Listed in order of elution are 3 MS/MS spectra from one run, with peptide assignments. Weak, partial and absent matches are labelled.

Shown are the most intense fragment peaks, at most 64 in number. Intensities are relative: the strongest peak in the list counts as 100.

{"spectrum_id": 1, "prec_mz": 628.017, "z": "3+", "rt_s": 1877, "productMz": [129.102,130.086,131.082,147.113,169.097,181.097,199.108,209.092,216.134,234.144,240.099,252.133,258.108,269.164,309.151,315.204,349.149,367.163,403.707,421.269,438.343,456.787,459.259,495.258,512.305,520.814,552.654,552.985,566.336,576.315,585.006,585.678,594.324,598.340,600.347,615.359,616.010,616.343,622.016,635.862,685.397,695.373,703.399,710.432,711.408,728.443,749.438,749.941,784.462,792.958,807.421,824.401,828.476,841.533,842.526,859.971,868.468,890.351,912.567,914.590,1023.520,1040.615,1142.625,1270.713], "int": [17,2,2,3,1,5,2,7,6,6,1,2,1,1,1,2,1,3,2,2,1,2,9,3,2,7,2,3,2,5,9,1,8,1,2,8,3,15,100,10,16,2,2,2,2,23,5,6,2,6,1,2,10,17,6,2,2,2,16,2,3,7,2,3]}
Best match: EPASKVTEQALLRPQSK (prob. 0.99)
Mods: none | Theoretical neutral mass: 1881.0320 Da
Fragment matches: y1 = 147.113, y2 = 234.144, y4 = 459.259, y5 = 615.359, y6 = 728.443, y7 = 841.533, y7^2 = 421.269, y8 = 912.567, y8^2 = 456.787, y9 = 1040.615, y9^2 = 520.814, y11 = 1270.713, y11^2 = 635.862, y12^2 = 685.397, y13^2 = 749.438, y14^2 = 792.958, y15^2 = 828.476, y15^3 = 552.654, y16^3 = 585.006, b16^2 = 868.468, y1-H2O = 129.102, y1-NH3 = 130.086, y2-H2O = 216.134, y5-NH3 = 598.340, y6-H2O = 710.432, y6-NH3 = 711.408, y9-NH3^2 = 512.305, b2-H2O = 209.092, b4-H2O = 367.163, b5-H2O = 495.258, b6-H2O = 594.324, b7-H2O = 695.373, b10-H2O = 1023.520, b13-H2O^2 = 703.399, b16-NH3^2 = 859.971, a2 = 199.108, p-H2O^3 = 622.016, internal PA = 169.097, internal EQ-H2O = 240.099, internal EQ = 258.108, internal SKV = 315.204, y15^3 M+1 = 552.985, y13^2 M+1 = 749.941

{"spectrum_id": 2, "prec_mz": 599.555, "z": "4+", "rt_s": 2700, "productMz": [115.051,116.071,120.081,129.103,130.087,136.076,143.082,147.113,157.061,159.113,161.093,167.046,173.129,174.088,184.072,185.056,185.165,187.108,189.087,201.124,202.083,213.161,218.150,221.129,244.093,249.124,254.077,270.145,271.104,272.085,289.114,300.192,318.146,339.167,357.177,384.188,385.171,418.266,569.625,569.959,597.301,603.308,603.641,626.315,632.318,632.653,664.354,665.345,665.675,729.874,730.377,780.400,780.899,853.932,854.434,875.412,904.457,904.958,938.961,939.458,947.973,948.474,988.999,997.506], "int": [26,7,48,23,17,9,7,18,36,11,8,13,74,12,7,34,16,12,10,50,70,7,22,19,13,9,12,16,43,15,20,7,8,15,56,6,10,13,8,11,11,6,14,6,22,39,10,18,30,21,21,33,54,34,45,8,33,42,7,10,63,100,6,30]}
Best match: SNSLVSTFTMEKRGFYESLAK (prob. 0.99)
Mods: none | Theoretical neutral mass: 2394.1889 Da
Fragment matches: y1 = 147.113, y2 = 218.150, y4 = 418.266, y11^2 = 664.354, y12^2 = 729.874, y13^2 = 780.400, y14^2 = 853.932, y14^3 = 569.625, y15^2 = 904.457, y15^3 = 603.308, y16^2 = 947.973, y16^3 = 632.318, y17^2 = 997.506, y17^3 = 665.345, b2 = 202.083, b3 = 289.114, y1-H2O = 129.103, y1-NH3 = 130.087, y2-NH3 = 201.124, y16-H2O^2 = 938.961, y16-NH3^2 = 939.458, y17-NH3^2 = 988.999, b2-H2O = 184.072, b2-NH3 = 185.056, b3-H2O = 271.104, b3-NH3 = 272.085, b4-H2O = 384.188, b4-NH3 = 385.171, a2 = 174.088, internal VS-CO = 159.113, internal ST-CO = 161.093, internal LV-CO = 185.165, internal VS = 187.108, internal ST = 189.087, internal LV = 213.161, internal TF-CO = 221.129, internal TF = 249.124, internal SLV = 300.192, Imm-F = 120.081, Imm-Y = 136.076, y14^3 M+1 = 569.959, y16^3 M+1 = 632.653, y17^3 M+1 = 665.675, y12^2 M+1 = 730.377, y13^2 M+1 = 780.899, y14^2 M+1 = 854.434, y15^2 M+1 = 904.958, y16^2 M+1 = 948.474

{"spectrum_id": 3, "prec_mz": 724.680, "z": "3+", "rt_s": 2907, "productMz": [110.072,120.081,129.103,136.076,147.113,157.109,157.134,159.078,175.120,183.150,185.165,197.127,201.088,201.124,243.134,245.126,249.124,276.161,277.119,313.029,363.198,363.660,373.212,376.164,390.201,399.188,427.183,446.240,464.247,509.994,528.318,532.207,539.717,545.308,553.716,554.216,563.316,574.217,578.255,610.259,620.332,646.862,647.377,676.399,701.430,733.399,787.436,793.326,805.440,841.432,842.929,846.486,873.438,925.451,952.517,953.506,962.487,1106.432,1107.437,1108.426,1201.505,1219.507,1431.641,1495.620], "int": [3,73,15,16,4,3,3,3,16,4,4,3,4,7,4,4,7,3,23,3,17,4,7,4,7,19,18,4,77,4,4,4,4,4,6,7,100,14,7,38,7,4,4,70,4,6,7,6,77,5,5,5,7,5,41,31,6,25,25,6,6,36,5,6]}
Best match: QSDIM(+15.99)MRDNLFEIVTTSR (prob. 0.80); else QSDIMM(+15.99)RDNLFEIVTTSR (prob. 0.10)
Fragment matches (top candidate): y1 = 175.120, y3 = 363.198, y4 = 464.247, y5 = 563.316, y6 = 676.399, y7 = 805.440, y8 = 952.517, y1-H2O = 157.109, y2-NH3 = 245.126, y4-H2O = 446.240, y5-H2O = 545.308, y7-H2O = 787.436, b4-NH3 = 427.183, b5-NH3 = 574.217, internal VT = 201.124, internal EI = 243.134, internal FE-CO = 249.124, internal FE = 277.119, internal LFE = 390.201, Imm-F = 120.081

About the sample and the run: Biological source: Homo sapiens. The digest was prepared with trypsin. Fragmentation: HCD.